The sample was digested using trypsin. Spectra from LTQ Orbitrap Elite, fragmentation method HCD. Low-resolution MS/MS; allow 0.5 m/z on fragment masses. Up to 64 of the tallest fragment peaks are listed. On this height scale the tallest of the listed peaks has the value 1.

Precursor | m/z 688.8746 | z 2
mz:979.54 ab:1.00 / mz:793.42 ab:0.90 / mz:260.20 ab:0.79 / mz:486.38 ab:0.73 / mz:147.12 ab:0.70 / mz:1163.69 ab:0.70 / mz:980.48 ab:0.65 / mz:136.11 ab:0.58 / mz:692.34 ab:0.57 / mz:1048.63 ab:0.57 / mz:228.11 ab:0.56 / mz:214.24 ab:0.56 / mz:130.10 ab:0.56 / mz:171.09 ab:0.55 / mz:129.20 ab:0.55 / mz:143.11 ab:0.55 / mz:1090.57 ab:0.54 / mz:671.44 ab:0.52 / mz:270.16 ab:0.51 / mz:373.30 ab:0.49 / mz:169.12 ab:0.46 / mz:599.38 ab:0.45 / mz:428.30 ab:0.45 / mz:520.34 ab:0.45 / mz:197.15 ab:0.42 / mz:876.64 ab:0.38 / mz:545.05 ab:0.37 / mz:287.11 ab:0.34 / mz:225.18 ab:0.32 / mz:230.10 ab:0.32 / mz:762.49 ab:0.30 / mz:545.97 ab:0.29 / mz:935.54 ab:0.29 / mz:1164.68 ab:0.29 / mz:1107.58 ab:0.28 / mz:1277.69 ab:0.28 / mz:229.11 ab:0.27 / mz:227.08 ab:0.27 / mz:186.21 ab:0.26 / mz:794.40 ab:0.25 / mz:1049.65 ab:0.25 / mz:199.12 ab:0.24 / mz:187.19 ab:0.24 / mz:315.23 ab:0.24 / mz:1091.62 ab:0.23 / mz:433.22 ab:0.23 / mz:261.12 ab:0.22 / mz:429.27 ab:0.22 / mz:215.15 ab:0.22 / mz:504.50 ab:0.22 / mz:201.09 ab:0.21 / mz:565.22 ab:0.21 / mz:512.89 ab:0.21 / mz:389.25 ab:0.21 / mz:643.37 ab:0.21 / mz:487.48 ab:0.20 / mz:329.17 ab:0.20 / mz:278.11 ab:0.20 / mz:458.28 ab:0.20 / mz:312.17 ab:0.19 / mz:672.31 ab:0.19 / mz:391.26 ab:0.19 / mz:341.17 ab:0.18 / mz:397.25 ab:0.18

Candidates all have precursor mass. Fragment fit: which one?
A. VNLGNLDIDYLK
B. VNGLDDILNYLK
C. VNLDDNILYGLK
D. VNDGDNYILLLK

D

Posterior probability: 0.99
Matched peaks: 147.12 = y1; 260.20 = y2; 373.30 = y3; 486.38 = y4; 599.38 = y5; 762.49 = y6; 876.64 = y7; 1048.63 = y9; 1163.69 = y10; 1277.69 = y11; 214.24 = b2; 329.17 = b3; 129.20 = y1-18; 197.15 = b2-17; 312.17 = b3-17; 186.21 = a2; 136.11 = imm. Y; 487.48 = y4 M+1; 1049.65 = y9 M+1; 1164.68 = y10 M+1